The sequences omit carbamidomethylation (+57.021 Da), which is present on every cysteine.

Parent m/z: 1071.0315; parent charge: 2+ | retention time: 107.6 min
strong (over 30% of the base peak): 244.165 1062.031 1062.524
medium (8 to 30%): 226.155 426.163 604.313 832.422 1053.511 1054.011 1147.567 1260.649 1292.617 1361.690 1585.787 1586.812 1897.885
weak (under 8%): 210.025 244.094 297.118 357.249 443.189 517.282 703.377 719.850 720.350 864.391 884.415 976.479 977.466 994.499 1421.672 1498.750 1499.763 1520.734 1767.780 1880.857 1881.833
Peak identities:
y2-H2O 226.155
int. GGE 244.094
y2 244.165
b4-NH3 297.118
y3 357.249
b5-NH3 426.163
b5 443.189
y4 517.282
y5 604.313
y6 703.377
b14++ 719.850
b14++ 13C 720.350
y7 832.422
b9-NH3 864.391
b10-H2O 976.479
b10-NH3 977.466
b10 994.499
prec-H2O++ 1062.031
prec-NH3++ 1062.524
y10 1147.567
y11 1260.649
b13-NH3 1292.617
y12 1361.690
b14-NH3 1421.672
y13 1498.750
y13 13C 1499.763
b15-NH3 1520.734
y14 1585.787
b17-NH3 1767.780
b18-NH3 1880.857
b18 1897.885
Proposed sequence: QAGGEISHTISEVEVSCLPK
How sure: confident
Chemical formula: C90H149N25O33S | Calculated monoisotopic mass: 2140.0470 Da | Error: +0.7 ppm | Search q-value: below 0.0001 | Organism: Pseudomonas aeruginosa | Measured neutral mass: 2140.048 Da

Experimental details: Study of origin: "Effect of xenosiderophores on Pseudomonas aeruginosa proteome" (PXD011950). Sample origin: Pseudomonas aeruginosa PAO1. Conditions of this sample: strain: PAO1; material: cell lysate; medium: iron-starvation medium. The digesting enzyme was trypsin. The mass spectrometer used for acquisition was Q Exactive.